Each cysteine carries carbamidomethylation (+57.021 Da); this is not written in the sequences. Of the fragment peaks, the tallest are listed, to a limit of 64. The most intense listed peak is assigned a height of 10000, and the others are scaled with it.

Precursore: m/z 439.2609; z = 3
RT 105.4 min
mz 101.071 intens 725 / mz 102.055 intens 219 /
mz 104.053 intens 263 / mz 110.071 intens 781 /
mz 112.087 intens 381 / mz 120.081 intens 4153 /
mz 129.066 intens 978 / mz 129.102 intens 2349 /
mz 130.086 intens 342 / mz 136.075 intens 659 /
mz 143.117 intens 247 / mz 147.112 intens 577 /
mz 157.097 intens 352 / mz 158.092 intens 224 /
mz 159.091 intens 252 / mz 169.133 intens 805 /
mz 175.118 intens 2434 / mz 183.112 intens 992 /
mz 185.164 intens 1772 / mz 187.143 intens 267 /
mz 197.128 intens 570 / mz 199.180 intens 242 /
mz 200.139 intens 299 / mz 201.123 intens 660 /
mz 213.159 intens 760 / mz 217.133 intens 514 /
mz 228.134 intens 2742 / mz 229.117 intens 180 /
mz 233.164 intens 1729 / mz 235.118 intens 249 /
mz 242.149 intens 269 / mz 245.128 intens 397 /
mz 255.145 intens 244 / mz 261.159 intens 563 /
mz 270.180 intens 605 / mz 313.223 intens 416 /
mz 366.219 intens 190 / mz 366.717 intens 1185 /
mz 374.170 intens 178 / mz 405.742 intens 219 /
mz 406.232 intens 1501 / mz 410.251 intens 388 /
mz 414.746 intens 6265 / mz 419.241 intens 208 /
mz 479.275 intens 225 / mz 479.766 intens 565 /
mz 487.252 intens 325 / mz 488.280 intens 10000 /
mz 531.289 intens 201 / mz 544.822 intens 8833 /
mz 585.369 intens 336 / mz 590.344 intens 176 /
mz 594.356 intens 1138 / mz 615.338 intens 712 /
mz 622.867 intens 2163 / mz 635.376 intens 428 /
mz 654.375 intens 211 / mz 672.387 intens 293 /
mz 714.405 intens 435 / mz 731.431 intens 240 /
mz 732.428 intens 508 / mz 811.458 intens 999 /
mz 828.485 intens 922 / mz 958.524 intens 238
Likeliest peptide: AGVIFPVGRLMR
Match confidence: 60%
Alternatives: AGVIFPVGRMLR, 25%
Neutral mass: 1314.761 Da
Fragment matches (first sequence): 101.07 a2+; 104.05 M immonium; 112.09 R-NH3 immonium; 120.08 F immonium; 129.07 b2+; 129.10 int GV-CO; 157.10 int GV; 158.09 y1-NH3+; 169.13 int PV-CO; 175.12 y1+; 185.16 int VI-CO; 197.13 int PV; 200.14 a3+; 213.16 int VI; 217.13 int FP-CO; 228.13 b3+; 233.16 int IF-CO; 245.13 int FP; 261.16 int IF; 270.18 int GVI; 366.22 y6++; 406.23 y7-NH3++; 410.25 int PVGR; 414.75 y7++; 419.24 y3+; 479.77 y8-NH3++; 488.28 b5+; 544.82 y9++; 594.36 y10++; 615.34 y5-NH3+; 622.87 y11++; 654.38 int PVGRLM; 714.41 y6-NH3+; 731.43 y6+; 811.46 y7-NH3+; 828.49 y7+; 958.52 y8-NH3+

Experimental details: Sample: Homo sapiens. The protein sample was treated with trypsin for digestion. Peptides were fragmented with HCD.